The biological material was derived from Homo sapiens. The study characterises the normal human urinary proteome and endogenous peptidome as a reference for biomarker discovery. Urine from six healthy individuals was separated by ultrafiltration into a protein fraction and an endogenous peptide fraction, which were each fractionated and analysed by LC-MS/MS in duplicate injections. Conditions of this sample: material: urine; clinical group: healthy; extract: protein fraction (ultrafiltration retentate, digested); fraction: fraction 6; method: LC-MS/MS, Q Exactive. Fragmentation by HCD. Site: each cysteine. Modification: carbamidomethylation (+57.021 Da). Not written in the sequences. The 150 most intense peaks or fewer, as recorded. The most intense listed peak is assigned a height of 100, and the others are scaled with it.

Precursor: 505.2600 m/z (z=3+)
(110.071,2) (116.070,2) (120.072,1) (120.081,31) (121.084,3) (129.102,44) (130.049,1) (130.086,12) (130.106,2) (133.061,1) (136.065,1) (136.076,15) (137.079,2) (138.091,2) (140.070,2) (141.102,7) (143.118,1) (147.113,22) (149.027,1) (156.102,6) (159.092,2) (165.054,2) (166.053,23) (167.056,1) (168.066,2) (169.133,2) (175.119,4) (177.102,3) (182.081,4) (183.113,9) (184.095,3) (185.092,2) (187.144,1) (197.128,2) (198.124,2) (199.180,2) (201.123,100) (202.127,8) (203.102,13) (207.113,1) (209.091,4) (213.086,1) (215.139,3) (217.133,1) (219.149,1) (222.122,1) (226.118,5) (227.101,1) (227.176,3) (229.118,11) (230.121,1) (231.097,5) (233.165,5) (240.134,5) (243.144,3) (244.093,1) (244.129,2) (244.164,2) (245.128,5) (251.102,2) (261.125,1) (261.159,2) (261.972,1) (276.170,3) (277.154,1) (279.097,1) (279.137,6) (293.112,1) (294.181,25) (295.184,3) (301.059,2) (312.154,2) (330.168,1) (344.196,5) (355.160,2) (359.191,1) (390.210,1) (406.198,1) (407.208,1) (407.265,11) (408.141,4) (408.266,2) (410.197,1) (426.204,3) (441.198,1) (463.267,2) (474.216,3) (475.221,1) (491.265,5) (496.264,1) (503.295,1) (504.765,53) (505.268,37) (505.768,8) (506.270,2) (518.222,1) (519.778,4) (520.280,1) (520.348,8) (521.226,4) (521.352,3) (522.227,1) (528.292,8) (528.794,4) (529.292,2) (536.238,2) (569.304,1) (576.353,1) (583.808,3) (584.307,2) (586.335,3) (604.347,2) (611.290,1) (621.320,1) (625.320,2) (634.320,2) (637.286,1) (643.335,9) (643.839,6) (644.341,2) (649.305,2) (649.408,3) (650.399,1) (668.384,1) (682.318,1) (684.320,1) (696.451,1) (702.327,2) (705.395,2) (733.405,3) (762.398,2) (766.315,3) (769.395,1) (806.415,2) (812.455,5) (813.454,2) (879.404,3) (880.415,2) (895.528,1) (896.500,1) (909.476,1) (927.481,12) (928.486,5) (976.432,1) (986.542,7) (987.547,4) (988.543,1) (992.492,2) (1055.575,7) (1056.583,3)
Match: DLTEKDYEILFK
Match confidence: 90%
Modified residues: none
Calculated monoisotopic mass: 1512.7712 Da
Precursor error: -8.6 ppm
Share of listed intensity explained: 60%
Bond coverage: 9 of 11
Protein match: Gamma-glutamyl hydrolase (GGH, Q92820)
Protein positions: 77-88
Precursor neutral mass: 1512.758 Da
Order not fixed by the main ion series: D1-L2, Y7-E8
Ion assignments: 120.081: immonium F, 121.084: immonium F M+1, 129.102: y1-H2O, 130.086: y1-NH3, 130.106: y1-H2O M+1, 136.076: immonium Y, 137.079: immonium Y M+1, 147.113: y1, 187.144: internal LT-CO, 197.128: internal LT-H2O, 199.180: internal IL-CO, 201.123: a2, 202.127: a2 M+1, 203.102: internal TE-CO, 213.086: internal TE-H2O, 215.139: internal LT, 227.176: internal IL, 229.118: b2, 230.121: b2 M+1, 231.097: internal TE, 233.165: internal LF-CO, 244.129: internal KD, 251.102: internal DY-CO, 261.159: internal LF, 276.170: y2-H2O, 277.154: y2-NH3, 279.097: internal DY, 293.112: internal YE, 294.181: y2, 295.184: y2 M+1, 312.154: b3-H2O, 330.168: b3, 359.191: internal TEK, 406.198: internal YEI, 407.265: y3, 408.141: internal DYE, 408.266: y3 M+1, 441.198: b4-H2O, 474.216: internal TEKD, 475.221: internal TEKD M+1, 519.778: y8-NH3^2, 520.280: y8-NH3^2 M+1, 520.348: y4, 521.226: internal DYEI, 521.352: y4 M+1, 522.227: internal DYEI M+1, 528.292: y8^2, 528.794: y8^2 M+1, 529.292: y8^2 M+2, 536.238: internal EKDY, 583.808: y9-H2O^2, 584.307: y9-H2O^2 M+1, 643.335: y10^2, 643.839: y10^2 M+1, 644.341: y10^2 M+2, 684.320: b6-H2O, 702.327: b6, 812.455: y6, 813.454: y6 M+1, 909.476: y7-H2O, 927.481: y7, 928.486: y7 M+1, 976.432: b8-H2O, 1055.575: y8, 1056.583: y8 M+1